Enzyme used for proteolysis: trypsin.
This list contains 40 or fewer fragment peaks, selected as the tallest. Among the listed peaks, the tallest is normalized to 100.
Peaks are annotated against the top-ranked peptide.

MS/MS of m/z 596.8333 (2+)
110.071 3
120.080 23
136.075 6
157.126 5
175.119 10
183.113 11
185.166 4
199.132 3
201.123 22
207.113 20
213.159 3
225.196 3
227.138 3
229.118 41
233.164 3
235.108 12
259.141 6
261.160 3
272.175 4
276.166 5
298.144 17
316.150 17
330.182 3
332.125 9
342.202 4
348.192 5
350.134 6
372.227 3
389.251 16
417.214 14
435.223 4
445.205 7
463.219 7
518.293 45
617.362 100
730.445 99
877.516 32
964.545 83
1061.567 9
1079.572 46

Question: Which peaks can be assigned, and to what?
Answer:
y(1) +R	175.119
y(2) +T	276.166
y(3) +I	389.251
y(4) +E	518.293
y(5) +V	617.362
y(6) +L	730.445
y(7) +F	877.516
y(8) +S	964.545
y(9) +D	1079.572
b(2) +LD	229.118
b(3) +S	316.150
b(4) +F	463.219
y(2)-17	259.141
y(3)-17	372.227
y(9)-18	1061.567
b(3)-18	298.144
b(4)-18	445.205
a(2)	201.123
a(4)	435.223
int. LV-28	185.166
int. SF-28	207.113
int. LV	213.159
int. FL-28	233.164
int. SF	235.108
int. FL	261.160
int. SFL-18	330.182
int. DSF-18	332.125
int. LVE	342.202
int. SFL	348.192
int. DSF	350.134
immonium F	120.080

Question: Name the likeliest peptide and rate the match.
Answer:
1. LDSFLVEITR	0.99

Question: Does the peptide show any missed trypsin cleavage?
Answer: No site was missed.

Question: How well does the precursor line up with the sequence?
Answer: Compared with the calculated m/z (596.8322), the error amounts to +1.8 ppm.